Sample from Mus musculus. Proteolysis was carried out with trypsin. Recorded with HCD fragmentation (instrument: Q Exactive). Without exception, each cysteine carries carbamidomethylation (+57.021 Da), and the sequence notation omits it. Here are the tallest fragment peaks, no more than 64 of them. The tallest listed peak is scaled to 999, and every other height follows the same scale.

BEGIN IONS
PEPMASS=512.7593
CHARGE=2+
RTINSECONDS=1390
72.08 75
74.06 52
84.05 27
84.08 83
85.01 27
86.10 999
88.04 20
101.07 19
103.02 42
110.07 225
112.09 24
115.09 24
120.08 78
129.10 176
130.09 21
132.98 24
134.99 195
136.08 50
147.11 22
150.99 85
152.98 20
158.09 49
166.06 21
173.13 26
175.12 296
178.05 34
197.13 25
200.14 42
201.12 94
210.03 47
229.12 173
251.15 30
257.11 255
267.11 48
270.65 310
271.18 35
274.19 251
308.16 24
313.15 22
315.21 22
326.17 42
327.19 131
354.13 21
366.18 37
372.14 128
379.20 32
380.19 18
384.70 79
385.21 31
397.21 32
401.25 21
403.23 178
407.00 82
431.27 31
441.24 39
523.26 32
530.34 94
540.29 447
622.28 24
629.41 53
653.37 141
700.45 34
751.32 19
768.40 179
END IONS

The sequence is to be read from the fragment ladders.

With m/z 512.7593 and charge 2+, the precursor has a neutral mass of 1023.504 Da.

y ladder from the C-terminus, baseline water + proton = 19.018:
y1 175.12: +156.10 = R
y2 274.19: +99.07 = V
y3 403.23: +129.04 = E
y4 540.29: +137.06 = H
y5 653.37: +113.08 = L/I
y6 768.40: +115.03 = D
Remainder from the last y ion to MH+: 256.11 = maybe Q + Q

b ladder, starting at 1.007 for a proton, read from the N-terminus:
b2 257.11: +256.10 = maybe Q + Q
b3 372.14: +115.03 = D
b5 622.28: +250.14 = a mass that would fit H + L/I
Subtract the last b ion from the whole peptide (MH+, less water): 384.22 = a stretch of undetermined residues

Sequence with mass gaps: [gap 256.10]DLHEVR. Read L as L or I.

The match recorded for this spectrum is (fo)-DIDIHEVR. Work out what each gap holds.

(fo)-DI accounts for the 256.10 gap (calc. 256.106).
The whole peptide comes to 1023.499 Da, against 1023.504 measured.

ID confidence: fairly confident
Assignments: 72.08 -> Imm-V, 84.05 -> Imm-E-H2O, 86.10 -> Imm-L/I, 88.04 -> Imm-D, 110.07 -> Imm-H, 112.09 -> Imm-R-NH3, 158.09 -> y1-NH3, 175.12 -> y1, 229.12 -> a2, 251.15 -> internal-IH, 257.11 -> b2, 267.11 -> internal-HE, 270.65 -> y4(2+), 274.19 -> y2, 327.19 -> y5(2+), 354.13 -> b3-H2O, 366.18 -> internal-DIH, 372.14 -> b3, 380.19 -> internal-IHE, 384.70 -> y6(2+), 403.23 -> y3, 441.24 -> y7(2+), 523.26 -> y4-NH3, 540.29 -> y4, 622.28 -> b5, 653.37 -> y5, 768.40 -> y6